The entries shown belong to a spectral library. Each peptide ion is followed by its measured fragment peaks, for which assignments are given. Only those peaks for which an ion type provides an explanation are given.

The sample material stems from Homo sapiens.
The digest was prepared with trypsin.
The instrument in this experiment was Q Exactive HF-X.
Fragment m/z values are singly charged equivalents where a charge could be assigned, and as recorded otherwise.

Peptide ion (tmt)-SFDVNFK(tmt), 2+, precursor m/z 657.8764
120.081	10	imm(F)
230.171	100	cleaved tag
289.208	5	a(1)
317.203	11	b(1)
376.276	41	y(1)
523.345	8	y(2)
579.298	32	b(3)
637.389	9	y(3)
678.367	6	b(4)
736.456	11	y(4)
792.410	8	b(5)
1314.749	55	prec
Certainty: near certain

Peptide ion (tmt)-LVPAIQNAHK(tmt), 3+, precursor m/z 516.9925
101.071	17	imm(Q)
110.071	53	imm(H)
169.097	6	int PA
230.170	83	cleaved tag
243.109	6	int QN
315.259	12	a(1)
343.254	40	b(1)
376.276	81	y(1)
414.328	7	a(2)
442.323	85	b(2)
513.335	85	y(2)
539.375	12	b(3)
582.418	14	a(4)
584.372	27	y(3)
610.413	100	b(4)
695.502	9	a(5)
698.415	21	y(4)
723.497	29	b(5)
809.446	16	y(5)-NH3
851.557	7	b(6)
1107.648	6	y(8)
Certainty: near certain